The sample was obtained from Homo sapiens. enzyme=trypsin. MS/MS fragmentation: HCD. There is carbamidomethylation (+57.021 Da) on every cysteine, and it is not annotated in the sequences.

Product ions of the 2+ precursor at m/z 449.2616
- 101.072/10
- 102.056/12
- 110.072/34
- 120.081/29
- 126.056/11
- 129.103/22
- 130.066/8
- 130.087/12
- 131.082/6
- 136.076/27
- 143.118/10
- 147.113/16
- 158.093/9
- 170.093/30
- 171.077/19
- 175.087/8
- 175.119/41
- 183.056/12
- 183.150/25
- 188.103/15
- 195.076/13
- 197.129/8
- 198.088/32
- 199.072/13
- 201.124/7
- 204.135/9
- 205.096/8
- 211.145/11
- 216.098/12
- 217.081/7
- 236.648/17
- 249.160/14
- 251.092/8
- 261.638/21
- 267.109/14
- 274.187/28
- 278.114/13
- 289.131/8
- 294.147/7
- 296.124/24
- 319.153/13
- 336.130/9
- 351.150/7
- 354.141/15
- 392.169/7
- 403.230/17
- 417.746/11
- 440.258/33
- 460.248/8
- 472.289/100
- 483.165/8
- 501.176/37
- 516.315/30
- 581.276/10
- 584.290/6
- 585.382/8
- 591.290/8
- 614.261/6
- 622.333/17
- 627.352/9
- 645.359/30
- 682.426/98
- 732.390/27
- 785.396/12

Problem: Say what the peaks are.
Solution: y(1)+ at 175.119; y(4)+ at 472.289; y(4)++ at 236.648; y(6)+ at 682.426; b(2)+ at 216.098; y(1)-NH3+ at 158.093; b(2)-H2O+ at 198.088; b(2)-NH3+ at 199.072; b(3)-NH3+ at 296.124; a(1)+ at 101.072; a(2)+ at 188.103; precursor-H2O++ at 440.258

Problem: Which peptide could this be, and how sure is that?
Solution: QSPLPLSR [fairly high]

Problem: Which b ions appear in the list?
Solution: b2.

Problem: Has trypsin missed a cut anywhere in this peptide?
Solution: None present.